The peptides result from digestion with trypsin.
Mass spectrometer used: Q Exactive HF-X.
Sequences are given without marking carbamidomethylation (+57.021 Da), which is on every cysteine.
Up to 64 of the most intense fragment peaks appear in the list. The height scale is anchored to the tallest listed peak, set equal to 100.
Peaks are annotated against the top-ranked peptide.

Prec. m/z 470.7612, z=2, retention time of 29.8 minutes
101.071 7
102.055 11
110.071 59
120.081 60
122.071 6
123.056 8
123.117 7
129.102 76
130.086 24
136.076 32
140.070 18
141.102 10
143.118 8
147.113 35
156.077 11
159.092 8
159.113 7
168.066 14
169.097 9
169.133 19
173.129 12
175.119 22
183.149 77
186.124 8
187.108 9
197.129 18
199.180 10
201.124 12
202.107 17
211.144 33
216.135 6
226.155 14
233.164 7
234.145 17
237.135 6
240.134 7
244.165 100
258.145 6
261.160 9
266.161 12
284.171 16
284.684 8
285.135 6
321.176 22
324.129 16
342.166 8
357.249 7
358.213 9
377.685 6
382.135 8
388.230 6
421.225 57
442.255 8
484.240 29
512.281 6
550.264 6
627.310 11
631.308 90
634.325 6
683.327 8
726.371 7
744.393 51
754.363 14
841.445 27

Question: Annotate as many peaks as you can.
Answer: y1 +K = 147.113; y2 +S = 234.145; y3 +S = 321.176; y4 +Y = 484.240; y5 +F = 631.308; y6 +I = 744.393; y7 +P = 841.445; y7 2+ = 421.225; b2 +VP = 197.129; y1-H2O = 129.102; y1-NH3 = 130.086; y2-H2O = 216.135; a2 = 169.133; internal PIF = 358.213; imm F = 120.081; imm Y = 136.076

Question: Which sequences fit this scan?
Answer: VPIFYSSK
Match probability: 0.99
Other possibilities: n/a

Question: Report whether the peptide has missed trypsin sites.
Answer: No missed sites.

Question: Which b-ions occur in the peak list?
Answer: b2.

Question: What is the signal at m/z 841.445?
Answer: m/z 841.445 is due to y7, that is, the last 7 residues (PIFYSSK), charge 1+.

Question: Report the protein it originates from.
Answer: Complement component C6 (C6, P13671, Homo sapiens), residues 281 to 288.